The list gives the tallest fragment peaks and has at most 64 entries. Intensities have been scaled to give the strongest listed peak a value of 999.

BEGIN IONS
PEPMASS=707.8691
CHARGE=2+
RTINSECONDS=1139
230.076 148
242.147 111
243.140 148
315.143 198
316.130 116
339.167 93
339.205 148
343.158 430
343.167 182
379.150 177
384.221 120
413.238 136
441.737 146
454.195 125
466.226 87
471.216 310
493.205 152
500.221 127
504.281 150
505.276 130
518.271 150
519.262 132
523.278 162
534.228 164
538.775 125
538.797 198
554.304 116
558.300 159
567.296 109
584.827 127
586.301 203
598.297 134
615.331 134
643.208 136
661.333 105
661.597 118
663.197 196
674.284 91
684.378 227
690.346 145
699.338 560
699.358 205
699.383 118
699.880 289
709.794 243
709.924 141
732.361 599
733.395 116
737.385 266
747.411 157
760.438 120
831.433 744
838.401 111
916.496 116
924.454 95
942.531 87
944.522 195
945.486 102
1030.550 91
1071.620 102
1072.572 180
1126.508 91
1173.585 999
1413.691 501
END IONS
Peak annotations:
661.333,y5
732.361,y6 +A
831.433,y7 +V
944.522,y8 +L
1072.572,y9 +Q
230.076,b2 +DN
343.158,b3 +L
471.216,b4 +Q
584.827,y10-17(2+)
454.195,b4-17
737.385,b7-17
699.358,prec-17(2+)
413.238,int LVAE
Peptide candidates:
1. DNLQLVAEWQAK | very strong, 99%
Modifications: none | Elemental formula: C63H99N17O20 | Explained intensity: 29% | Neutral mass: 1413.724 Da | Order not fixed by the main ion series: D1-N2, E8-K12

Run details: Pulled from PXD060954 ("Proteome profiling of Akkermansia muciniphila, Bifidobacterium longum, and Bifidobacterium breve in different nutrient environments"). Organism(s): Akkermansia muciniphila ATCC BAA-835. The sample: strain: ATCC BAA-835; treatment: monoculture; medium: BHI base medium; material: cell pellet; time: 24 h. For digestion, trypsin was used. Analysis was carried out on timsTOF Pro.